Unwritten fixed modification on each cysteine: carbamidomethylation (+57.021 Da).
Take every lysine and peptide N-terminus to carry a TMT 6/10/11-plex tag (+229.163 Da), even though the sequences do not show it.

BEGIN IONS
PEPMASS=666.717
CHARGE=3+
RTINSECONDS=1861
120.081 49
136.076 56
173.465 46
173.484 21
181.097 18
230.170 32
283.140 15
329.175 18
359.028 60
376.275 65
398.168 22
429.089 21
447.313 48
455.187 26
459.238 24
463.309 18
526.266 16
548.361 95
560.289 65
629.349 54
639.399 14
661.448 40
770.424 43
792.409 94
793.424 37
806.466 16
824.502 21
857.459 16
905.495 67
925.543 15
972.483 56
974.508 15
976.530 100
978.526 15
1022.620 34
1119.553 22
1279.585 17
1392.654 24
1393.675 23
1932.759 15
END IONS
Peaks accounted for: 376.275 [y1 +K], 447.313 [y2 +A], 548.361 [y3 +T], 661.448 [y4 +L], 824.502 [y5 +Y], 925.543 [y6 +T], 1022.620 [y7 +P], 459.238 [b2 +ND], 629.349 [b4 +GL], 792.409 [b5 +Y], 905.495 [b6 +L], 976.530 [b7 +A], 136.076 [imm. Y], 230.170 [cleaved tag]
Proposed peptides:
#1 NDGLYLAPTYLTAK (prob. 0.99)
Mods: only the fixed ones
Formula: C87[13C]8H150N18[15N]2O26
Monoisotopic mass: 1997.1239 Da
Backbone bonds with an ion: 11 of 13
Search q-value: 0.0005
Species: Chlamydomonas reinhardtii

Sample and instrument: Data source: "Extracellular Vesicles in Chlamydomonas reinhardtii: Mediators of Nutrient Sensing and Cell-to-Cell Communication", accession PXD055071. The material is from Chlamydomonas reinhardtii. Sample conditions: material: extracellular vesicles from culture medium. Enzyme: trypsin. How were the spectra acquired? On Orbitrap Fusion, using HCD.